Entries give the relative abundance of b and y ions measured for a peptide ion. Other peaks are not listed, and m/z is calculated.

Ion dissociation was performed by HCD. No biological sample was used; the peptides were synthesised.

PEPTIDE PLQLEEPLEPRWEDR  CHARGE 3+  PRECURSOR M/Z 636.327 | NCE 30
<pre>
175.119=18 = y1
211.144=30 = b2
290.146=14 = y2
339.203=37 = b3
429.714=31 = y6^2+
452.287=5 = b4
494.236=1 = y7^2+
550.778=1 = y8^2+
581.329=3 = b5
599.304=48 = y9^2+
605.268=2 = y4
663.826=28 = y10^2+
710.372=5 = b6
728.347=56 = y11^2+
784.889=95 = y12^2+
848.918=100 = y13^2+
858.422=7 = y6
905.460=37 = y14^2+
1049.551=1 = b9
</pre>

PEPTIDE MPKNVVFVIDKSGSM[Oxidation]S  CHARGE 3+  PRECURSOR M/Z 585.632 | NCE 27
<pre>
106.050=16 = y1
253.085=6 = y2
285.657=2 = b5^2+
335.191=20 = b6^2+
340.117=3 = y3
357.195=2 = b3
408.725=32 = b7^2+
420.692=18 = y8^2+
458.260=29 = b8^2+
470.226=5 = y9^2+
471.238=4 = b4
484.171=8 = y5
514.802=8 = b9^2+
543.760=6 = y10^2+
570.307=31 = b5
572.315=15 = b10^2+
612.266=18 = y6
669.375=53 = b6
679.879=3 = b12^2+
708.389=5 = b13^2+
727.293=92 = y7
751.905=13 = b14^2+
812.424=12 = y15^2+
816.444=68 = b7
825.423=7 = b15^2+
840.377=100 = y8
915.512=38 = b8
939.445=25 = y9
1028.596=2 = b9
1086.514=20 = y10
1143.623=3 = b10
</pre>

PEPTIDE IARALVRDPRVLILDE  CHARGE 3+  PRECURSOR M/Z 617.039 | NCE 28
<pre>
148.060=3 = y1
185.128=1 = b2
263.087=4 = y2
341.230=1 = b3
376.171=1 = y3
390.764=2 = b7^2+
448.277=100 = b8^2+
489.255=1 = y4
574.854=1 = b10^2+
680.930=1 = b12^2+
737.472=1 = b13^2+
754.943=1 = y13^2+
794.014=1 = b14^2+
851.528=1 = b15^2+
895.547=1 = b8
954.562=24 = y8
</pre>

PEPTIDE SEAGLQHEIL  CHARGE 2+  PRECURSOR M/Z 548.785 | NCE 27
<pre>
132.102=24 = y1
217.082=100 = b2
245.186=6 = y2
288.119=19 = b3
345.140=7 = b4
362.175=1 = b7^2+
374.229=1 = y3
376.719=1 = y6^2+
405.229=1 = y7^2+
426.696=19 = b8^2+
440.748=10 = y8^2+
458.225=3 = b5
483.238=8 = b9^2+
505.269=1 = y9^2+
511.287=13 = y4
586.283=1 = b6
639.346=9 = y5
723.342=2 = b7
752.430=5 = y6
809.452=28 = y7
852.385=26 = b8
880.489=59 = y8
965.469=19 = b9
1009.531=1 = y9
</pre>